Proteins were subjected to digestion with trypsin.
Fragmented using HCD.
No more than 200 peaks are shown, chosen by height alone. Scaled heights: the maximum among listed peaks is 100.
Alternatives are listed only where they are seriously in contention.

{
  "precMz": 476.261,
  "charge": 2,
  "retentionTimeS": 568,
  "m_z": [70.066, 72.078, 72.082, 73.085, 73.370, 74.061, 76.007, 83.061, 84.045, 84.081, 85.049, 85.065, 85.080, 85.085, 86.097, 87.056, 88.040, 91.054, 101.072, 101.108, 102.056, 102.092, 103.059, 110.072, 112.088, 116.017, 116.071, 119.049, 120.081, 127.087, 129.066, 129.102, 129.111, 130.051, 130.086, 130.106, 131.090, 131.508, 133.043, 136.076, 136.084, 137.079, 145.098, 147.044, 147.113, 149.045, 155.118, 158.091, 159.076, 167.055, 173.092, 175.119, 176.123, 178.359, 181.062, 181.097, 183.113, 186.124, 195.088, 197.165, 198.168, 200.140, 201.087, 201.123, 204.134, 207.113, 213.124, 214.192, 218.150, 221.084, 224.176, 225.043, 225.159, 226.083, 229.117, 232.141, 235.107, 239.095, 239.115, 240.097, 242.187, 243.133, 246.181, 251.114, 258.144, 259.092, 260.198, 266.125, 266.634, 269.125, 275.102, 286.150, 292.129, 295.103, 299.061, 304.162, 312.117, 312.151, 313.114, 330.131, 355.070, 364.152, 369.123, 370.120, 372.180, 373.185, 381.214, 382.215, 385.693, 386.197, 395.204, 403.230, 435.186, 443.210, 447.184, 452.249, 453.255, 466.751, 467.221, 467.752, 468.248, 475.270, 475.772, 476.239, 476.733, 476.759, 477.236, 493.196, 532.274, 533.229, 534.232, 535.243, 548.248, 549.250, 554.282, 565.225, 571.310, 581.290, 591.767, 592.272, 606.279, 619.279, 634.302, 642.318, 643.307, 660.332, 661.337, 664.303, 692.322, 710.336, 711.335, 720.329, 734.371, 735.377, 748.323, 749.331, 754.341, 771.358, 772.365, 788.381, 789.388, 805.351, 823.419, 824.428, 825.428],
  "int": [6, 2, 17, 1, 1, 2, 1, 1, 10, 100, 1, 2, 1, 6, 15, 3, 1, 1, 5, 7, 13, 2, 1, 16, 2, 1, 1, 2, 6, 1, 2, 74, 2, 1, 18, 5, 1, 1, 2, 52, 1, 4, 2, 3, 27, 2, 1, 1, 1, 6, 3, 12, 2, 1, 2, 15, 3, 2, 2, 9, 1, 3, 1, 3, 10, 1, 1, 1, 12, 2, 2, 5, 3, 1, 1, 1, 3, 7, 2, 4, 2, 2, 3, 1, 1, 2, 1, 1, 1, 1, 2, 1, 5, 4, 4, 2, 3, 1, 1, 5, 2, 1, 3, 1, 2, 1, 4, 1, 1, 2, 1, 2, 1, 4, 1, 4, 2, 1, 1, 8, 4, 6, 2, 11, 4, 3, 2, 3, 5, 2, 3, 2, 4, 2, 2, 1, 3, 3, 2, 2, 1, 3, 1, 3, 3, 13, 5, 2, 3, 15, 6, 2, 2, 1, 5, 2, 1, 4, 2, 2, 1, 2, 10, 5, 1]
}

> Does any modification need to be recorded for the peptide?
No.

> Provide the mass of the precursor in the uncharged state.
In daltons, 950.507, from (m/z − 1.00728) × 2.

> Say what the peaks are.
imm(E-18) (84.045); imm(K-17) (84.081); imm(E-18)+i (85.049); imm(L/I) (86.097); a1 (101.108); imm(E) (102.056); imm(E)+i (103.059); y1-18 (129.102); y1-17 (130.086); y1-17+i (131.090); imm(Y) (136.076); imm(Y)+i (137.079); y1 (147.113); y2-18 (200.140); y2-17 (201.123); a2 (214.192); y2 (218.150); b2-18 (224.176); b2-17 (225.159); b2 (242.187); internal EEA-18 (312.117); internal EEA (330.131); internal EAY (364.152); y3 (381.214); y3+i (382.215); internal EAYA (435.186); internal IEEA (443.210); y4 (452.249); y4+i (453.255); precursor-17(2+) (467.752); internal EEAY (493.196); b5-17 (554.282); b5 (571.310); y5 (581.290); y6-18 (692.322); y6 (710.336); y6+i (711.335); b6 (734.371); b6+i (735.377); b7-17 (788.381); b7-17+i (789.388); y7 (823.419); y7+i (824.428); y7+2i (825.428)

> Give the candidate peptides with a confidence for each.
  KIEEAYAK, 99%

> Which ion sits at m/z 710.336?
Assignment for m/z 710.336: y6, i.e. the last 6 residues (EEAYAK), charge 1+.

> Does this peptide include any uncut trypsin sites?
Total missed: 1 (after K1).